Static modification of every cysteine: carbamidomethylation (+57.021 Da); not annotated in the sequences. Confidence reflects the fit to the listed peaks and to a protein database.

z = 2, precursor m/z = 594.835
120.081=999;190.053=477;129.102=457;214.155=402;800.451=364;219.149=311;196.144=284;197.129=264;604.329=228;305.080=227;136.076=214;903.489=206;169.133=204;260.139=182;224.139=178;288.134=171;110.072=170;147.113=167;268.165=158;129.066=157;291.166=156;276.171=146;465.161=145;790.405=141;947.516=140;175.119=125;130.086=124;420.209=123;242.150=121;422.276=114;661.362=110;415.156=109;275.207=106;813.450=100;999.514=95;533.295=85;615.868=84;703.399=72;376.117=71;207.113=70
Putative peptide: QIFPVAIESGK
Conf.: very strong
Mods: none
Monoisotopic mass: 1187.6550 Da
Explained intensity: 47%
Bonds covered: 8 of 10
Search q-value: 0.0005
Observed mass: 1187.655 Da
Order not fixed by the main ion series: Q1-I2, S9-G10
Peaks accounted for: 120.081 imm. F, 129.102 y1-H2O, 130.086 y1-NH3, 147.113 y1, 214.155 a2, 224.139 b2-H2O, 242.150 b2, 268.165 int PVA, 291.166 y3, 420.209 y4, 533.295 y5, 604.329 y6, 703.399 y7, 800.451 y8, 947.516 y9

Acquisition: Organisms in this study: Spodoptera frugiperda and Trichoplusia ni. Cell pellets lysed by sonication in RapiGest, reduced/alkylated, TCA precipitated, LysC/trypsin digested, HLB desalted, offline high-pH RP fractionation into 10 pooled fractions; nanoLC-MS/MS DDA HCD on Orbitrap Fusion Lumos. Conditions of this sample: strain: Sf21; material: cells; extract: tryptic peptides, high pH reversed-phase prefractionated; method: MaxQuant Andromeda peak list, HCD FTMS. The protein sample was treated with trypsin for digestion. Peaks come from MaxQuant's processed lists, in which most multiply charged fragments are given as 1+.